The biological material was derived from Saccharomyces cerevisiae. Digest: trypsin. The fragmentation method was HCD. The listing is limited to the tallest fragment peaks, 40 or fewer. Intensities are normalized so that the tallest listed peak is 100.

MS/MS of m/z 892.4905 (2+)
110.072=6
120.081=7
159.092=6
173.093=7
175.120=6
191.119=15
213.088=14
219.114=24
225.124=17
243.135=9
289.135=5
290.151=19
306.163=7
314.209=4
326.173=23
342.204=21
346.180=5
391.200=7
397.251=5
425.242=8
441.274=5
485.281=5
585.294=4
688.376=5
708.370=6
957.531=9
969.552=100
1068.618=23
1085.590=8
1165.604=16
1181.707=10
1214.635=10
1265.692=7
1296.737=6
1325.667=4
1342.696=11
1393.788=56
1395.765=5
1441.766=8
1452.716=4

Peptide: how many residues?
Residue count: 17.

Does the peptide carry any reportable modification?
None.

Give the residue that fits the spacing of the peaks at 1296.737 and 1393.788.
The residue mass of proline (P) is 97.053, which matches the gap of 97.051.

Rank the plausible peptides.
AFATPDIVPALQSQVAR, 0.99

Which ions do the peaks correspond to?
969.552 y9
1393.788 y13
219.114 b2
326.173 internal PDI
1068.618 y10
290.151 b3
191.119 a2
213.088 internal PD
1181.707 y11
425.242 internal PDIV
173.093 internal AT
391.200 b4
120.081 immonium F
1296.737 y12
175.120 y1
688.376 y6
485.281 y9 2+

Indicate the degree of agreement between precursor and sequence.
The m/z should be 892.4887 in theory, so the error is +2.0 ppm.